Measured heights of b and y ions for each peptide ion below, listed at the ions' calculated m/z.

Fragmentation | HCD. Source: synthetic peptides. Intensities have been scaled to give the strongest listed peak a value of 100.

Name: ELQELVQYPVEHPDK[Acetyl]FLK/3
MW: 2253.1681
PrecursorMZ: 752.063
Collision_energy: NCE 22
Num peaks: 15
147.1128 4 y1
243.1339 9 b2
371.1925 15 b3
500.2351 12 b4
613.3192 12 b5
626.3402 31 y10(2+)
707.8719 62 y11(2+)
712.3876 10 b6
771.9012 61 y12(2+)
821.4354 100 y13(2+)
877.9774 42 y14(2+)
942.4987 51 y15(2+)
997.9965 5 b16(2+)
1006.5280 31 y16(2+)
1251.6732 5 y10

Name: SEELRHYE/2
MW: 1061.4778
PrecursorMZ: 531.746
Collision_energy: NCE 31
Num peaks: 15
148.0604 12 y1
217.0819 51 b2
311.1237 49 y2
346.1245 7 b3
359.1876 7 y5(2+)
376.6879 32 b6(2+)
423.7089 19 y6(2+)
448.1827 13 y3
458.2196 18 b7(2+)
488.2302 13 y7(2+)
604.2838 21 y4
615.3097 37 b5
717.3679 40 y5
752.3686 100 b6
846.4105 79 y6

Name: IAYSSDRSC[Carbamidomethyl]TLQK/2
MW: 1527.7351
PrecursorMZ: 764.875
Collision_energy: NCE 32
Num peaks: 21
147.1128 50 y1
185.1284 69 b2
275.1714 44 y2
348.1918 19 b3
388.2554 31 y3
489.3031 19 y4
547.7666 12 y9(2+)
571.2507 19 b10(2+)
591.2826 31 y10(2+)
672.8143 75 y11(2+)
708.3328 62 y12(2+)
892.4669 31 y7
1007.4938 12 y8
1040.4465 19 b9
1094.5259 25 y9
1141.4943 56 b10
1181.5579 56 y10
1254.5784 100 b11
1344.6212 38 y11
1382.6368 69 b12
1415.6583 19 y12

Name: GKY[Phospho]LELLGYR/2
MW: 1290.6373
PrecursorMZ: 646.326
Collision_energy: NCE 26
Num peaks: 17
175.1190 16 y1
186.1237 48 b2
338.1823 7 y2
395.2037 79 y3
429.1534 37 b3
508.2878 48 y4
542.2374 24 b4
617.8152 20 y9(2+)
621.3719 52 y5
671.2800 31 b5
750.4145 47 y6
784.3641 31 b6
863.4985 44 y7
897.4481 40 b7
954.4696 6 b8
1106.5282 100 y8
1117.5330 8 b9

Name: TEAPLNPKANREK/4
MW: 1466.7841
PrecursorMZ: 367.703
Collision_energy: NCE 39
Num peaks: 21
147.1128 6 y1
231.0975 27 b2
276.1554 2 y2
302.1347 7 b3
309.1719 6 y5(2+)
373.2194 18 y6(2+)
389.5595 8 y10(3+)
399.1874 2 b4
413.2386 10 y11(3+)
421.7458 86 y7(2+)
432.2565 4 y3
478.7672 21 y8(2+)
535.3093 11 y9(2+)
546.2994 18 y4
583.8356 6 y10(2+)
617.3365 100 y5
745.4315 33 y6
842.4843 60 y7
922.4993 1 b9
956.5272 10 y8
1069.6113 3 y9

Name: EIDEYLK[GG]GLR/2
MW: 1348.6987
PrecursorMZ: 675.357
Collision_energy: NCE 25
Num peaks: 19
175.1190 32 y1
243.1339 20 b2
288.2030 7 y2
345.2245 89 y3
358.1609 9 b3
432.2585 9 y6(2+)
487.2035 14 b4
496.7798 7 y7(2+)
554.2933 41 y8(2+)
587.3624 64 y4
610.8353 8 y9(2+)
650.2668 16 b5
700.4464 60 y5
763.3509 8 b6
863.5098 61 y6
992.5524 32 y7
1005.4888 21 b7
1107.5793 100 y8
1175.5942 7 b9

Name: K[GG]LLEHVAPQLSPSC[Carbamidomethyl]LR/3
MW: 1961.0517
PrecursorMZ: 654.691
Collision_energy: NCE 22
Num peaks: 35
175.1190 4 y1
316.6629 12 y5(2+)
356.2292 4 b2
360.1789 7 y6(2+)
368.2110 3 b5(2+)
417.7452 8 b6(2+)
448.2337 2 y3
453.2638 28 b7(2+)
469.3133 2 b3
480.7502 1 y8(2+)
501.7902 6 b8(2+)
529.2766 100 y9(2+)
535.2657 3 y4
564.7952 10 y10(2+)
565.8195 40 b9(2+)
598.3559 2 b4
614.3293 2 y11(2+)
622.3615 41 b10(2+)
632.3185 59 y5
665.8775 42 b11(2+)
682.8588 2 y12(2+)
719.3505 47 y6
735.4148 4 b5
747.3801 3 y13(2+)
803.9221 8 y14(2+)
832.4346 23 y7
834.4832 10 b6
860.4642 2 y15(2+)
905.5203 54 b7
960.4931 4 y8
1057.5459 16 y9
1128.5830 2 y10
1130.6317 4 b9
1243.7157 2 b10
1330.7478 2 b11

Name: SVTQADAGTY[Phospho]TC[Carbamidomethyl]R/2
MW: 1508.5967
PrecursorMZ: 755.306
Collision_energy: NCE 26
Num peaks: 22
175.1190 4 y1
187.1077 23 b2
288.1554 13 b3
335.1496 5 y2
436.1973 11 y3
487.2511 18 b5
547.7023 2 y9(2+)
602.2780 12 b6
611.7316 17 y10(2+)
662.2554 84 y11(2+)
673.3151 10 b7
679.2269 18 y4
711.7896 2 y12(2+)
730.3366 2 b8
780.2746 18 y5
831.3843 2 b9
837.2961 100 y6
908.3332 59 y7
1023.3602 94 y8
1094.3972 91 y9
1222.4558 4 y10
1323.5035 13 y11

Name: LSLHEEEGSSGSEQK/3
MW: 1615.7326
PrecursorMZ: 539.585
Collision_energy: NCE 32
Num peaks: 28
147.1128 13 y1
201.1234 16 b2
246.1266 2 y4(2+)
275.1714 24 y2
318.1534 14 y6(2+)
355.1794 4 b6(2+)
361.6694 2 y7(2+)
404.2140 10 y3
419.7007 8 b7(2+)
448.2114 6 b8(2+)
451.2664 14 b4
491.2460 28 y4
491.7274 2 b9(2+)
548.2675 95 y5
580.3090 14 b5
635.2995 100 y6
652.2735 33 y12(2+)
708.8155 10 y13(2+)
709.3515 31 b6
722.3315 30 y7
752.3315 35 y14(2+)
779.3530 41 y8
838.3941 17 b7
895.4156 31 b8
908.3956 10 y9
982.4476 7 b9
1037.4382 9 y10
1166.4807 11 y11

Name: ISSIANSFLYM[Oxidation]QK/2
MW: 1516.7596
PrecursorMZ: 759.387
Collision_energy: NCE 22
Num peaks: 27
147.1128 11 y1
201.1234 29 b2
275.1714 16 y2
288.1554 25 b3
401.2395 14 b4
422.2068 51 y3
423.2149 7 y6(2+)
472.2766 22 b5
523.7524 1 y8(2+)
559.2710 7 y9(2+)
585.2701 67 y4
615.8130 8 y10(2+)
659.3290 32 y11(2+)
673.3515 8 b7
698.3542 44 y5
702.8450 17 y12(2+)
820.4199 6 b8
845.4226 44 y6
932.4546 45 y7
1046.4976 80 y8
1096.5674 5 b10
1117.5347 100 y9
1230.6188 12 y10
1243.6028 3 b11
1317.6508 16 y11
1371.6613 3 b12
1404.6827 9 y12

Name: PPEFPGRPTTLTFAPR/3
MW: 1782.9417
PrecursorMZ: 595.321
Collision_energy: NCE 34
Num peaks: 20
175.1190 7 y1
195.1128 4 b2
272.1717 3 y2
324.1554 4 b3
343.2088 2 y3
391.2032 3 b7(2+)
471.2238 3 b4
490.2773 3 y4
591.3250 5 y5
597.3193 2 b11(2+)
608.8435 4 y11(2+)
647.8431 2 b12(2+)
657.3699 66 y12(2+)
704.4090 2 y6
721.3774 2 b13(2+)
730.9041 72 y13(2+)
756.8959 2 b14(2+)
795.4254 44 y14(2+)
843.9517 100 y15(2+)
1003.5571 12 y9

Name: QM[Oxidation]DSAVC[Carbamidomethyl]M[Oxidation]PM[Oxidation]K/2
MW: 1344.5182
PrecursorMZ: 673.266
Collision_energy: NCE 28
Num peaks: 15
147.1128 9 y1
276.1013 19 b2
391.1282 5 b3
391.2010 67 y3
434.6899 2 y7(2+)
535.7194 3 y9(2+)
538.2364 25 y4
549.1973 5 b5
648.2657 5 b6
698.2670 100 y5
797.3354 67 y6
868.3726 41 y7
955.4046 21 y8
1070.4315 37 y9
1217.4669 2 y10

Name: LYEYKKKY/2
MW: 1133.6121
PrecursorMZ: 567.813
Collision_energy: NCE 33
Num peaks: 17
182.0812 18 y1
277.1547 59 b2
310.1761 29 y2
365.2183 5 y5(2+)
406.1973 24 b3
429.7396 15 y6(2+)
438.2711 43 y3
477.2764 27 b7(2+)
511.2713 96 y7(2+)
566.3661 32 y4
569.2606 4 b4
697.3555 1 b5
729.4294 55 y5
825.4505 7 b6
858.4720 100 y6
953.5455 4 b7
1021.5353 41 y7

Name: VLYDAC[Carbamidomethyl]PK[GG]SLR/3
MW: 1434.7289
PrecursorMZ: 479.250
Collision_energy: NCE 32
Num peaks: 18
175.1190 9 y1
213.1598 12 b2
288.2030 4 y2
357.7165 28 y5(2+)
375.2350 13 y3
437.7318 9 y6(2+)
473.2504 3 y7(2+)
491.2500 2 b4
530.7639 3 y8(2+)
531.2579 2 b8(2+)
612.2955 5 y9(2+)
617.3729 6 y4
714.4257 100 y5
874.4564 25 y6
945.4935 23 y7
1060.5204 24 y8
1061.5084 12 b8
1223.5837 2 y9